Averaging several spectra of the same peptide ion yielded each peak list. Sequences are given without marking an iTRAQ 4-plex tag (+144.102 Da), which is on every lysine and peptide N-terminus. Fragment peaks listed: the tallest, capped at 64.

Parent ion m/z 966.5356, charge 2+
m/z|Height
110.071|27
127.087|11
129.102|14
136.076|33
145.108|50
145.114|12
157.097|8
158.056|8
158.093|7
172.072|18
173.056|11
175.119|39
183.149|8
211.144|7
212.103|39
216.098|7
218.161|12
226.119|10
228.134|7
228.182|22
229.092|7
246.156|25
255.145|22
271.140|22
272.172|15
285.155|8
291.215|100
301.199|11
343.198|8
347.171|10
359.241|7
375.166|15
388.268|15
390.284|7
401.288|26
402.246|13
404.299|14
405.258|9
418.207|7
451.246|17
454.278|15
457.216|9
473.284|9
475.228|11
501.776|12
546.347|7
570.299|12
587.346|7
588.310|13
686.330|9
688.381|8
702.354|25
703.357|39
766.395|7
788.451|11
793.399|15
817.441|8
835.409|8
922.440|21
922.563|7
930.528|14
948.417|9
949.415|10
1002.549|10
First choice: EKQNVDITEADIIR - 0.99
Calculated mass: 1931.0567 Da
Cleavages seen: 7 of 13
Fragment assignments: 175.119: y1 +R, 401.288: y3 +II, 587.346: y5 +AD, 817.441: y7 +TE, 930.528: y8 +I, 546.347: b2 +EK, 788.451: b4 +QN, 1002.549: b6 +VD, 766.395: b11²⁺, 158.093: y1-NH3, 246.156: a1, 145.108: cleaved tag

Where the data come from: The sample analysed here came from Plasmodium falciparum. Fragmented using HCD.